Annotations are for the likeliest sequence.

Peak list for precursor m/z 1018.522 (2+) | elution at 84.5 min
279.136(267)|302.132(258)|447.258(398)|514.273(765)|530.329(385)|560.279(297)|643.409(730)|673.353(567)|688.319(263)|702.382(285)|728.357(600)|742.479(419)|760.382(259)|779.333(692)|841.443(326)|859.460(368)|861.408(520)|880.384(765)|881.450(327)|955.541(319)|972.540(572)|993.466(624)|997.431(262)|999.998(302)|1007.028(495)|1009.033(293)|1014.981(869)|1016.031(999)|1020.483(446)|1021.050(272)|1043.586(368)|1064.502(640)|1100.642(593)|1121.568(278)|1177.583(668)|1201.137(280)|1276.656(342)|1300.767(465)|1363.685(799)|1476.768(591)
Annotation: 560.28 is b5, 673.35 is b6, 760.38 is b7, 779.33 is y7, 841.44 is b8-H2O, 859.46 is b8, 880.38 is y8, 972.54 is b9, 993.47 is y9, 1043.59 is b10, 1064.50 is y10, 1177.58 is y11, 1276.66 is y12, 1363.69 is y13, 1476.77 is y14
Best hit: M[Oxidation]LADILSVLALTMSAEGER
Chance of being right: 0.90
Also possible: none
Theoretical neutral mass: 2035.0330 Da
Bond coverage: 8 of 18
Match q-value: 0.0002
Precursor neutral mass: 2035.029 Da
Stretches of unproven order: M1-I5, M13-R19

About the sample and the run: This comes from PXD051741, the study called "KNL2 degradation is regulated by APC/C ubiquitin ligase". Taxonomy: Arabidopsis thaliana. Conditions of this sample: extract: IgG bead affinity purification, in-gel tryptic digest. Digestion of the proteins employed trypsin. Data were collected on maXis.